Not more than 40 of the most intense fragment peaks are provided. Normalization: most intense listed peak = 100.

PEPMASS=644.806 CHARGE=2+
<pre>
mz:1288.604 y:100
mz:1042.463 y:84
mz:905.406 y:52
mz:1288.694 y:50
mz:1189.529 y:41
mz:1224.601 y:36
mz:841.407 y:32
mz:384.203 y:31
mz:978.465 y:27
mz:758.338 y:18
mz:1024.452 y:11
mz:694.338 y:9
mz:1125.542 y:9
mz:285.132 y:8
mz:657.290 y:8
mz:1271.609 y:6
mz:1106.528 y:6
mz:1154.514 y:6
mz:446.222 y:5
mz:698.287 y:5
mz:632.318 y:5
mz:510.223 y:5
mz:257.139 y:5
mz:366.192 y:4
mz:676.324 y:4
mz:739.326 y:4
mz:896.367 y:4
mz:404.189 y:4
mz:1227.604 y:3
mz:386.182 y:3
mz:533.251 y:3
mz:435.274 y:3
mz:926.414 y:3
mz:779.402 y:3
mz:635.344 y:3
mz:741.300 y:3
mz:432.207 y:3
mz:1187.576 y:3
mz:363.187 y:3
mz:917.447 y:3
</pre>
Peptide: VFHFTFM[+15.9949]SEK - 99%
Chemical formula: C61H85N13O16S; Calculated monoisotopic mass: 1287.5958 Da; Cleavages seen: 7 of 9; Specificity: one end was not made by the enzyme
Fragment annotation:
<pre>
mz:1288.604 y:100 assignment:precursor
mz:1042.463 y:84 assignment:y8
mz:905.406 y:52 assignment:y7
mz:1288.694 y:50 assignment:unknown
mz:1189.529 y:41 assignment:y9
mz:1224.601 y:36 assignment:unknown
mz:841.407 y:32 assignment:y7-CH4SO
mz:384.203 y:31 assignment:b3
mz:978.465 y:27 assignment:y8-CH4SO
mz:758.338 y:18 assignment:y6
mz:1024.452 y:11 assignment:y8-H2O
mz:694.338 y:9 assignment:y6-CH4SO
mz:1125.542 y:9 assignment:y9-CH4SO
mz:285.132 y:8 assignment:internal-FH
mz:657.290 y:8 assignment:y5
mz:1271.609 y:6 assignment:unknown
mz:1106.528 y:6 assignment:unknown
mz:1154.514 y:6 assignment:unknown
mz:446.222 y:5 assignment:y4-CH4SO
mz:698.287 y:5 assignment:unknown
mz:632.318 y:5 assignment:b5
mz:510.223 y:5 assignment:y4
mz:257.139 y:5 assignment:internal-FH-CO
mz:366.192 y:4 assignment:b3-H2O
mz:676.324 y:4 assignment:unknown
mz:739.326 y:4 assignment:unknown
mz:896.367 y:4 assignment:unknown
mz:404.189 y:4 assignment:unknown
mz:1227.604 y:3 assignment:unknown
mz:386.182 y:3 assignment:internal-HFT
mz:533.251 y:3 assignment:internal-FHFT
mz:435.274 y:3 assignment:unknown
mz:926.414 y:3 assignment:b7
mz:779.402 y:3 assignment:unknown
mz:635.344 y:3 assignment:unknown
mz:741.300 y:3 assignment:unknown
mz:432.207 y:3 assignment:unknown
mz:1187.576 y:3 assignment:unknown
mz:363.187 y:3 assignment:y3
mz:917.447 y:3 assignment:unknown
</pre>

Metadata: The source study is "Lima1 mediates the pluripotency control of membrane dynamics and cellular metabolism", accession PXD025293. In terms of species, the sample is from Mus musculus. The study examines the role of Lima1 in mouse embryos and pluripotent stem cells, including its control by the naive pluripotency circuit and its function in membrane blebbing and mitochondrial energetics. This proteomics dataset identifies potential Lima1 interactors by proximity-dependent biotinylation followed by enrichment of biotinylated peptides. Sample conditions: treatment: proximity-dependent biotinylation of Lima1 interactors; extract: anti-biotin antibody enrichment of biotinylated peptides. Proteolytic enzyme: trypsin. Measured on timsTOF Pro. Multiply charged fragments may be listed at their singly charged m/z, since the data were charge-deconvoluted.